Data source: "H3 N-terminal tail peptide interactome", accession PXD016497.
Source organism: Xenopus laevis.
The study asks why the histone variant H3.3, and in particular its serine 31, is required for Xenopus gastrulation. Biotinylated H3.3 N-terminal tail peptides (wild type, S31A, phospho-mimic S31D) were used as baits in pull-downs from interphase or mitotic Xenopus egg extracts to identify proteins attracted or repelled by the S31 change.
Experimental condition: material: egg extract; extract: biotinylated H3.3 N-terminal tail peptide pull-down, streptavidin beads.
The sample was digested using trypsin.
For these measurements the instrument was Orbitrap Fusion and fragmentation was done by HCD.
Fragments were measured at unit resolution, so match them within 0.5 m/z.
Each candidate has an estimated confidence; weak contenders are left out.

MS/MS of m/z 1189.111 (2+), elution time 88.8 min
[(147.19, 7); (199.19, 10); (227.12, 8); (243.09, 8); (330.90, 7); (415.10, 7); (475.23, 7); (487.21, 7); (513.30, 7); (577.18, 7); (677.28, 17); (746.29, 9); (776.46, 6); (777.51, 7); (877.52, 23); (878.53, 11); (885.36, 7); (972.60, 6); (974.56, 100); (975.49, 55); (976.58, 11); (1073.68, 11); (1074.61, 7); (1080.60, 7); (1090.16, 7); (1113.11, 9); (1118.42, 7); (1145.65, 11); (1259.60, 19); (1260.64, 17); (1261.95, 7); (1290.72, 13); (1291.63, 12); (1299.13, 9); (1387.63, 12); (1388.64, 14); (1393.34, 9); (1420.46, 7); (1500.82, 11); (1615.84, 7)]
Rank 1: LLEGDSFDLQDAVPTVTTQTVK (99%)
Monoisotopic mass: 2376.2060 Da; Cleavages seen: 10 of 21
Labelled peaks:
y1: 147.19
a2: 199.19
b2: 227.12
y4: 475.23
y6: 677.28
y7: 776.46
y8 or b8: 877.52
b9-18: 972.60
y9: 974.56
y9 iso1: 975.49
y10: 1073.68
y10 iso1: 1074.61
b10: 1118.42
y12: 1259.60
y12 iso1: 1260.64
y13: 1387.63
y14 or b14: 1500.82
y15: 1615.84